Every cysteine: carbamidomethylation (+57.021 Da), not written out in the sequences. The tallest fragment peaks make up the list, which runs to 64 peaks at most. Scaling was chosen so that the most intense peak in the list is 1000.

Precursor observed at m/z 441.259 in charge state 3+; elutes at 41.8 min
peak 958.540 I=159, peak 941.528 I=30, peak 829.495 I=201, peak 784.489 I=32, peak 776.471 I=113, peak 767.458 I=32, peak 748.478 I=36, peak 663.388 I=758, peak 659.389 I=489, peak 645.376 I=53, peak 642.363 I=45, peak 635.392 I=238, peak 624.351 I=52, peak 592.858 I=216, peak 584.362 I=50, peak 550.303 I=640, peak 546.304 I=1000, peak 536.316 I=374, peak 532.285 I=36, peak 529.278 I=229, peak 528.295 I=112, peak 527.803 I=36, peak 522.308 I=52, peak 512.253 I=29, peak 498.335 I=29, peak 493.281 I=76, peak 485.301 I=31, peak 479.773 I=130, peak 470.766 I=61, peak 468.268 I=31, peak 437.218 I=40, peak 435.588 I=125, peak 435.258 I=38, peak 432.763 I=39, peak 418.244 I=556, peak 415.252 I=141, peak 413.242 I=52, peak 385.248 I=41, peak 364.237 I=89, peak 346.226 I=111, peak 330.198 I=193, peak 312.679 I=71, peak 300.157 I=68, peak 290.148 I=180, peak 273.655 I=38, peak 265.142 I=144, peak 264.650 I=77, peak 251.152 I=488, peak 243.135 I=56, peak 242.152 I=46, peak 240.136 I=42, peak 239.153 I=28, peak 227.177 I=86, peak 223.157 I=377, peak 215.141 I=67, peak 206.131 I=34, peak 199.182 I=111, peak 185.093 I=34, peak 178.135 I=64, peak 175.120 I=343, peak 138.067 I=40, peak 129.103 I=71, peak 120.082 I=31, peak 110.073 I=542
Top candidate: HLLEGLLQKDR, 99%
Modifications: none; Molecular formula: C58H100N18O17; Calculated monoisotopic mass: 1320.7514 Da; Share of listed intensity explained: 91%; Order not shown by the fragments: none
Fragment matches: 175.120: y(1); 290.148: y(2); 418.244: y(3); 546.304: y(4); 273.655: y(4)++; 659.389: y(5); 330.198: y(5)++; 829.495: y(7); 415.252: y(7)++; 958.540: y(8); 479.773: y(8)++; 536.316: y(9)++; 592.858: y(10)++; 251.152: b(2); 364.237: b(3); 493.281: b(4); 550.303: b(5); 663.388: b(6); 776.471: b(7); 528.295: y(4)-H2O; 529.278: y(4)-NH3; 264.650: y(4)-H2O++; 265.142: y(4)-NH3++; 642.363: y(5)-NH3; 470.766: y(8)-H2O++; 527.803: y(9)-NH3++; 346.226: b(3)-H2O; 645.376: b(6)-H2O; 223.157: a(2); 522.308: a(5); 635.392: a(6); 748.478: a(7); 435.258: precursor-H2O+++; 435.588: precursor-NH3+++; 199.182: int(LL-CO); 215.141: int(LE-CO); 227.177: int(LL); 242.152: int(LQ); 243.135: int(LE); 300.157: int(LEG); 413.242: int(LLEG); 110.073: imm. H

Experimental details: Sampled organism(s): Homo sapiens. Proteins were proteolysed with trypsin. Spectra were acquired by HCD fragmentation.